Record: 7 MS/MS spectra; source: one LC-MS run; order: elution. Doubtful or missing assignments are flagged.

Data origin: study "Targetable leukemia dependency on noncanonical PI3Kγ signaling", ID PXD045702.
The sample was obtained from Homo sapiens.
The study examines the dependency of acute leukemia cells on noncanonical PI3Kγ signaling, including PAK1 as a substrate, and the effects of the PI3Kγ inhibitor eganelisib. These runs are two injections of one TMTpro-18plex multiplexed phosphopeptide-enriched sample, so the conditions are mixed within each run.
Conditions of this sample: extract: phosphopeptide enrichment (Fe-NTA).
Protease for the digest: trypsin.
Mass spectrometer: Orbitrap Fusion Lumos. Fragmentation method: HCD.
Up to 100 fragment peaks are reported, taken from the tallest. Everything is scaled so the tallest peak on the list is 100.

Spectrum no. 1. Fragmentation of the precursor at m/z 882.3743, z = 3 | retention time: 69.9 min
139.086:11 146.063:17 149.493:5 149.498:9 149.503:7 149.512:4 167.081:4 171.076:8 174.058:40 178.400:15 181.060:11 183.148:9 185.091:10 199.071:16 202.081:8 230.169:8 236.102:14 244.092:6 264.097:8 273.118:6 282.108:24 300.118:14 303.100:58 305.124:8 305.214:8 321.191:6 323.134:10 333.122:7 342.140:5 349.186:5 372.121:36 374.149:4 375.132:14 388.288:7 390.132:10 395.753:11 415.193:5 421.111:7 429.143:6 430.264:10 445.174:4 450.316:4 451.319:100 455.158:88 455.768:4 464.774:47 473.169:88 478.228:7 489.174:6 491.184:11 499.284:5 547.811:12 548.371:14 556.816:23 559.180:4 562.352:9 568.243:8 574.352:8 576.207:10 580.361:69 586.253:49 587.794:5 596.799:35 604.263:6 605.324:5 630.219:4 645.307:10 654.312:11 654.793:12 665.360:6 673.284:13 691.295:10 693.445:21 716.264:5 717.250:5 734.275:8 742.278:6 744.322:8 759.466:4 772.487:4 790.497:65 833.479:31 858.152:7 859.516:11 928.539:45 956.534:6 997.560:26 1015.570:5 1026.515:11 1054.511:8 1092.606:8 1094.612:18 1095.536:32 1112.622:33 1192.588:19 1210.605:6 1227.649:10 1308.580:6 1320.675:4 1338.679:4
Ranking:
- [Acetyl]-MESTLSASNMQDPSS[Phospho]S[Phospho]PLEK[TMTpro], 85%
- [Acetyl]-MESTLSASNMQDPS[Phospho]SS[Phospho]PLEK[TMTpro], 15%
Positional isomers that this scan does not fully resolve.
Matched peaks for the first candidate: y1 451.319, b4-H2O 473.169, y2 580.361, y4 790.497, b2 303.100, b5-H2O 586.253, b1 174.058, b3-H2O 372.121, int. DPS-H2O 282.108, y3 693.445, a1 146.063, int. DPS 300.118, int. MQD 375.132, b6-H2O 673.284, y8++ 654.793, b4 491.184, y6-H3PO4 1026.515, y4++ 395.753, y5-H3PO4 859.516, b6 691.295, int. PS 185.091, b3 390.132, y5-H3PO4++ 430.264, y2-H2O 562.352, intact tag 305.214, b7-H2O 744.322, int. SN 202.081, int. SNM 333.122, int. NMQD 489.174, int. QD 244.092, y8 1308.580, y8-H3PO4 1210.605, b5 604.263, int. ASN 273.118, y4-H2O 772.487, int. PS-H2O 167.081, int. NMQ 374.149

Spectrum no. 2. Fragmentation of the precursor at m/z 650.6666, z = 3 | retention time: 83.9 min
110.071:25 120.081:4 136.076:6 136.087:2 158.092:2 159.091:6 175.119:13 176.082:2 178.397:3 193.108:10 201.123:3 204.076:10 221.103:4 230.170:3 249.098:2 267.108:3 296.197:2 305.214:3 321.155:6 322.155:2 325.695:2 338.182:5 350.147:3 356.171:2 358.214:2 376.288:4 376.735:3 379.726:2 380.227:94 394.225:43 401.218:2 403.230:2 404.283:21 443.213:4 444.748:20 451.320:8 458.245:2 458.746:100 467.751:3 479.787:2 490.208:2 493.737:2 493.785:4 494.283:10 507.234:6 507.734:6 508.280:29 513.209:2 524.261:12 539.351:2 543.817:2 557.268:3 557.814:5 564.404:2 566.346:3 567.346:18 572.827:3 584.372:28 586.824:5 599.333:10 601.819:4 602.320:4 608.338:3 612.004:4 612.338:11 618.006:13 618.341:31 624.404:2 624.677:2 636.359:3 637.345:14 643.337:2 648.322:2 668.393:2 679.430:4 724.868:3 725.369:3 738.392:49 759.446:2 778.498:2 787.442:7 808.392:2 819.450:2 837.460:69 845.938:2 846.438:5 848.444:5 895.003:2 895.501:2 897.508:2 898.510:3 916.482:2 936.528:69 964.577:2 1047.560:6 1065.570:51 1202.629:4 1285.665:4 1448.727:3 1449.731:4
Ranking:
- [TMTpro]-VYT[Phospho]HEVVTLWYR, 99%
Matched peaks: b5-H3PO4++ 458.746, y7 936.528, y6 837.460, y8 1065.570, y5 738.392, b4-H3PO4++ 394.225, b6-H3PO4++ 508.280, imm. H 110.071, b1 404.283, b2 567.346, y4 637.345, y1 175.119, precursor-H3PO4+++ 618.006, y3 524.261, b4-H3PO4 787.442, b5++ 507.734, y8-H2O 1047.560, imm. Y 136.076, y2-NH3 321.155, y3-NH3 507.234, imm. W 159.091, b7-H3PO4++ 557.814, y2 338.182, y9 1202.629, y11-H3PO4 isotope 1449.731, y9++ isotope 602.320, y9++ 601.819, a1 376.288, b4++ 443.213, y10-H3PO4 1285.665, int. HE 267.108, int. WY 350.147, y11-H3PO4++ isotope 725.369, intact tag 305.214, y11-H3PO4 1448.727, b8-H3PO4++ 608.338, b6++ 557.268, y11-H3PO4++ 724.868, int. VT 201.123, b5-H3PO4 916.482, y6-H2O 819.450, int. WY-CO 322.155, b8-H2O++ 648.322, y10-H3PO4++ 643.337, int. HE-H2O 249.098, a2 539.351, int. TLW 401.218, y1-NH3 158.092

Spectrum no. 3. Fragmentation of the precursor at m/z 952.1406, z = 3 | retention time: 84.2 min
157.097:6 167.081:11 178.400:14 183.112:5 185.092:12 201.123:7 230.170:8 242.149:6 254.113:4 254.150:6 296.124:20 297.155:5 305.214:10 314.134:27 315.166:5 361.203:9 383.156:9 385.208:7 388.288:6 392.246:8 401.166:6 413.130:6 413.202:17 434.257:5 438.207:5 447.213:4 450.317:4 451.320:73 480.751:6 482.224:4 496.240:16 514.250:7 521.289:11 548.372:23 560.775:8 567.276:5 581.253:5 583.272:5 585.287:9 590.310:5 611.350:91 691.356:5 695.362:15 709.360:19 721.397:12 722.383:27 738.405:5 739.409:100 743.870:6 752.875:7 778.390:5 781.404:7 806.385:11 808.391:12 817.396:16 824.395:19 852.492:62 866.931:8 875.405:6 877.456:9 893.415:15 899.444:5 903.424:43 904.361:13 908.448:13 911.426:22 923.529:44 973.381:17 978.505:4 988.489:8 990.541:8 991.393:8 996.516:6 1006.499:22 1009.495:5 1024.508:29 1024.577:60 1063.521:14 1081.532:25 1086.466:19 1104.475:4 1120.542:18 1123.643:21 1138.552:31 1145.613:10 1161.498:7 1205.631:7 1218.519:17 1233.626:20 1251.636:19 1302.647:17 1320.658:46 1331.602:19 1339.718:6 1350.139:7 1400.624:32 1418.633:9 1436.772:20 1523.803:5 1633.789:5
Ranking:
- [TMTpro]-SES[Phospho]TDSLGGLSPSEVTAIQC[Carbamidomethyl]K[TMTpro], 85%
- [TMTpro]-SEST[Phospho]DSLGGLSPSEVTAIQC[Carbamidomethyl]K[TMTpro], 10%
Positional isomers that this scan does not fully resolve.
Matched peaks for the first candidate: y3 739.409, y2 611.350, y1 451.320, y4 852.492, y6 1024.577, b11-H3PO4 1320.658, y5 923.529, b11-H2O 1400.624, y3-NH3 722.383, int. PSE 314.134, b7-H3PO4 1006.499, y7 1123.643, int. PSE-H2O 296.124, y10 1436.772, b10-H3PO4 1233.626, b7-H2O 1086.466, b10 1331.602, b9-H3PO4 1120.542, b6-H2O 973.381, b9 1218.519, int. PSEV 413.202, b6-H3PO4 893.415, b8-H3PO4 1063.521, b5 904.361, int. SP 185.092, y3-H2O 721.397, int. SP-H2O 167.081, b2 521.289, b5-H3PO4 806.385, intact tag 305.214, int. PSEVTA 585.287, b11 1418.633, b1 392.246, b6 991.393, b8 1161.498, int. LSPS 385.208, int. PSEVT 514.250, int. SL 201.123, int. SPSE 401.166, y9 1339.718, int. IQ 242.149, int. SP-CO 157.097, b4-H3PO4 691.356, int. SLGG 315.166, int. SL-H2O 183.112, b3-H3PO4 590.310, y11 1523.803, b14-H3PO4 1633.789, b7 1104.475

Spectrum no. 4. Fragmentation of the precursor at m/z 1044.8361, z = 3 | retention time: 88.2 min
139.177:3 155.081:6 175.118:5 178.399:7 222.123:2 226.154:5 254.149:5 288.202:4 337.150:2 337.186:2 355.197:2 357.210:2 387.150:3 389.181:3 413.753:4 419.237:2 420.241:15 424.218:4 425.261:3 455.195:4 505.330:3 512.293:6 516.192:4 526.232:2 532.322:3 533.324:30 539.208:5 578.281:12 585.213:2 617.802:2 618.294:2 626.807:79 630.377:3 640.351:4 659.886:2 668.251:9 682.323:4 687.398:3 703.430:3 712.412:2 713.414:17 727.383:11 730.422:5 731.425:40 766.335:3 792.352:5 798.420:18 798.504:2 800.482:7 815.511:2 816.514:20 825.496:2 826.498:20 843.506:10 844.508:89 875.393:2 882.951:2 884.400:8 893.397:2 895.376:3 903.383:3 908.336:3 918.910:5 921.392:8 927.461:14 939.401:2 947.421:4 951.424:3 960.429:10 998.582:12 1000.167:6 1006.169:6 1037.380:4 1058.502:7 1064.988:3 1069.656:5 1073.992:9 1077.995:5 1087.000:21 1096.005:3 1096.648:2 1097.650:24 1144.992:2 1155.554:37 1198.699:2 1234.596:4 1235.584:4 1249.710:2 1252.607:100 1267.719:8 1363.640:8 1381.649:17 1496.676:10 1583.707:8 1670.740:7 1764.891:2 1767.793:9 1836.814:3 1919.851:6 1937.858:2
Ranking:
- [TMTpro]-DLPTIPGVTS[Phospho]PSSDEPPMEASQSHLR, 99%
Matched peaks: y11 1252.607, b5 844.508, y11++ 626.807, b4 731.425, y10 1155.554, b2 533.324, b8 1097.650, b5-H2O 826.498, a5 816.514, y7 798.420, b4-H2O 713.414, y12 1381.649, b1 420.241, y8 927.461, y10++ 578.281, b7 998.582, y6 727.383, y13 1496.676, y16 1767.793, y16++ 884.400, y14 1583.707, b10-H3PO4 1267.719, y12-H2O 1363.640, y9 1058.502, y15 1670.740, y4 512.293, int. PG 155.081, a8 1069.656, y1 175.118, y17-H3PO4++ 918.910, int. PGV 254.149, y14++ 792.352, y12-H2O++ 682.323, y11-H2O 1234.596, int. EPPM 455.195, y5 640.351, y2 288.202, y11-NH3 1235.584, int. PSSDE 516.192, int. PSSD 387.150, y17-H3PO4 1836.814, y3 425.261, y21-H3PO4++ 1096.005, a4 703.430, a2 505.330, b3 630.377, y11-NH3++ 618.294, b9 1198.699, y16-H2O++ 875.393, y11-H2O++ 617.802, int. PGVT 355.197, y21++ 1144.992, y18-H3PO4 1937.858, int. PPMEA 526.232

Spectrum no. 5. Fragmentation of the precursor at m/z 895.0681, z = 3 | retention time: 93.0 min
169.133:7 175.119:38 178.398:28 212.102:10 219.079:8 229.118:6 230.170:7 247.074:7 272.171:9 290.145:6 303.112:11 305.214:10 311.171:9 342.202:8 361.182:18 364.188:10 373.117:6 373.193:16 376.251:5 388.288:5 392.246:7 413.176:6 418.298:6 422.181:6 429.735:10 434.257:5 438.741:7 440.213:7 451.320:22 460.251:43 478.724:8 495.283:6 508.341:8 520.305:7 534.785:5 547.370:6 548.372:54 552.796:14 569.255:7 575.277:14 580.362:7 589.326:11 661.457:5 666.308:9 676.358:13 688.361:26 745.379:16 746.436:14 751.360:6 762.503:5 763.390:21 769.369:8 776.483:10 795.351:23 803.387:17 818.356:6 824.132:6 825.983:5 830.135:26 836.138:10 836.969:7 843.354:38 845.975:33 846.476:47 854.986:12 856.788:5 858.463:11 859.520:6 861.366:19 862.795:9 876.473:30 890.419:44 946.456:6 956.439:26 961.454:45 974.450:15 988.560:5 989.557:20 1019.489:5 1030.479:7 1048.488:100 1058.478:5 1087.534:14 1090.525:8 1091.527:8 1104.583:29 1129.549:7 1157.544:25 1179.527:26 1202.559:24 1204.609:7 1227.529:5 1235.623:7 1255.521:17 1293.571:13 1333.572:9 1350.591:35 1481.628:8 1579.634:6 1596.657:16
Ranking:
- [TMTpro]-SQS[Phospho]SSLLDMGNMSASDLDVADR, 90%
- [TMTpro]-SQSS[Phospho]SLLDMGNMSASDLDVADR, 5%
Positional isomers that this scan does not fully resolve.
Matched peaks for the first candidate: y10 1048.488, y9 961.454, y8 890.419, y4 460.251, y1 175.119, b5-H2O 843.354, y13 1350.591, b6-H3PO4 876.473, b8-H3PO4 1104.583, y6 688.361, b6-H2O 956.439, y11 1179.527, b8 1202.559, b5-H3PO4 763.390, b7-H3PO4 989.557, b5 861.366, y3 361.182, y7 803.387, y15 1596.657, b6 974.450, y5 575.277, b7 1087.534, b4-H3PO4 676.358, y12 1293.571, b3-H3PO4 589.326, int. MGN 303.112, intact tag 305.214, y13-NH3 1333.572, int. LLD 342.202, y14 1481.628, int. MS 219.079, b2 520.305, int. DM 247.074, b9-H3PO4 1235.623, b1 392.246, y10-H2O 1030.479, y2 290.145, y15-NH3 1579.634, a6 946.456, int. LD 229.118

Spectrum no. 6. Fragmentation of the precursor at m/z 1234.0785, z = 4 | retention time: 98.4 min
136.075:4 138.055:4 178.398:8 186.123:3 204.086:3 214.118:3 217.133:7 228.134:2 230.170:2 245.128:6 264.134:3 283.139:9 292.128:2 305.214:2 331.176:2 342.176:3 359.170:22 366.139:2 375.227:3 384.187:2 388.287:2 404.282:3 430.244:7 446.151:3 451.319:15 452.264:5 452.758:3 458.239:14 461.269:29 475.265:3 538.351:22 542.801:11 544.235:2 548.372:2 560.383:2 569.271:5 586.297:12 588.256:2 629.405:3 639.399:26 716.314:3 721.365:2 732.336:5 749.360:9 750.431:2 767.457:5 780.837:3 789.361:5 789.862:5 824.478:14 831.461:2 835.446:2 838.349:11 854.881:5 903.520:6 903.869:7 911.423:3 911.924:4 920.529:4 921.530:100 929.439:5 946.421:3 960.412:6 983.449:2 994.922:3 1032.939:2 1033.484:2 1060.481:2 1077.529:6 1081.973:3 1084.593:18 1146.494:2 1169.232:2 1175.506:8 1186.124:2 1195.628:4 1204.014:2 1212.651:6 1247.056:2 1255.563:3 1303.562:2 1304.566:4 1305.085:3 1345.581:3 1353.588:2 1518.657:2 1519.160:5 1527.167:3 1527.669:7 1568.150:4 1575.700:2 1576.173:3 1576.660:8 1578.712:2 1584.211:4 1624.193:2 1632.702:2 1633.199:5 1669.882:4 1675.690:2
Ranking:
- [TMTpro]-VRS[Phospho]SDMDQQEDMISGVENSNVSENDIPFNVQYPGQTSK[TMTpro], 70%
- [TMTpro]-VRSS[Phospho]DMDQQEDMISGVENSNVSENDIPFNVQYPGQTSK[TMTpro], 30%
Positional isomers that this scan does not fully resolve.
Matched peaks for the first candidate: y6 921.530, y6++ 461.269, y3 639.399, y2 538.351, int. PFN 359.170, y7 1084.593, y1 451.319, int. PFNV 458.239, y5 824.478, int. PFNVQ 586.297, b11++ 838.349, y7++ 542.801, int. PFNVQY 749.360, int. PGQ 283.139, b7 1175.506, b12++ 903.869, b25-H3PO4++ isotope 1527.669, int. PF-CO 217.133, y8 1212.651, b13++ 960.412, int. PF 245.128, b7-H3PO4 1077.529, y6-H2O 903.520, y4 767.457, y6-H2O++ 452.264, b24++ isotope 1519.160, b26++ isotope 1633.199, b11-H3PO4++ isotope 789.862, b12-H3PO4++ 854.881, b5 929.439, b11-H3PO4++ 789.361, y12 1669.882, y8-NH3 1195.628, imm. Y 136.075, y4-H2O++ 375.227, b16++ 1081.973, b3-H3PO4 629.405, b9++ 716.314, b5-H2O 911.423, b25-H3PO4++ 1527.167, b14-H2O++ 994.922, int. NV 214.118, b10++ 780.837, int. NVQ 342.176, b1 404.282, int. SEND 446.151, int. NV-CO 186.123, int. QY-CO 264.134, y6-NH3++ 452.758, b17++ 1146.494, b5-H3PO4 831.461, y4-NH3 750.431, b21++ 1353.588, int. PGQT 384.187, intact tag 305.214, b6 1060.481, b7++ 588.256, int. QY 292.128, b24++ 1518.657, b15-H3PO4++ 983.449, y12++ 835.446, int. VQ 228.134, b2 560.383, b11 1675.690, b26-NH3++ 1624.193, b8 1303.562, b26++ 1632.702

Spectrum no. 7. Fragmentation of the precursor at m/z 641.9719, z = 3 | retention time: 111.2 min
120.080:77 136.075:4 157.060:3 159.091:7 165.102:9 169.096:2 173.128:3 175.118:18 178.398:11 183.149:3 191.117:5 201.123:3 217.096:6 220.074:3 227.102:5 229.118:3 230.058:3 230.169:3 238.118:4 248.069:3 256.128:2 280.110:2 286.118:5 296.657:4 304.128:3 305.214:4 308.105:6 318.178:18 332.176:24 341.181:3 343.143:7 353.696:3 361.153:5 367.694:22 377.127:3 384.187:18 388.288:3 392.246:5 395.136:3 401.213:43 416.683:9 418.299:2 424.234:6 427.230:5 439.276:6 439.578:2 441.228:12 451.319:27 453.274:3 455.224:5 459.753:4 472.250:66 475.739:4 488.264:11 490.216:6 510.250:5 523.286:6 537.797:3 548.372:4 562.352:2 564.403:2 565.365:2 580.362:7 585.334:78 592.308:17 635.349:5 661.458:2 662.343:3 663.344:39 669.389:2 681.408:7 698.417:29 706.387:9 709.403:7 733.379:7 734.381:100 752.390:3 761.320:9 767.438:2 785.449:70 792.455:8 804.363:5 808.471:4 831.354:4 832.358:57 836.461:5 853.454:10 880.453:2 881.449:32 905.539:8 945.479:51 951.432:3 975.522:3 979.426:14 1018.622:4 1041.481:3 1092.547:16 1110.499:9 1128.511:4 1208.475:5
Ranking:
- [TMTpro]-SMS[Phospho]AAFC[Carbamidomethyl]SLLAPER, 99%
Matched peaks: b5-H3PO4 734.381, y5 585.334, imm. F 120.080, y7 785.449, y4 472.250, b5 832.358, y8 945.479, y3 401.213, b4-H3PO4 663.344, b6-H3PO4 881.449, y6 698.417, y3-NH3 384.187, y1 175.118, b3-H3PO4 592.308, y9 1092.547, b6 979.426, b4 761.320, int. C[Carbamidomethyl]SL-H2O 343.143, b2 523.286, int. FC[Carbamidomethyl] 308.105, int. PE 227.102, y4-NH3 455.224, int. C[Carbamidomethyl]SL 361.153, b1 392.246, b8-H2O 1208.475, a5 804.363, intact tag 305.214, b8-H3PO4 1128.511, int. SL-CO 173.128, int. C[Carbamidomethyl]S 248.069, int. FC[Carbamidomethyl]S-H2O 377.127, a6 951.432, int. C[Carbamidomethyl]S-CO 220.074, int. SL 201.123, b7-H3PO4 1041.481, int. FC[Carbamidomethyl]S 395.136, int. C[Carbamidomethyl]S-H2O 230.058, int. AP 169.096, int. FC[Carbamidomethyl]-CO 280.110, y7-H2O 767.438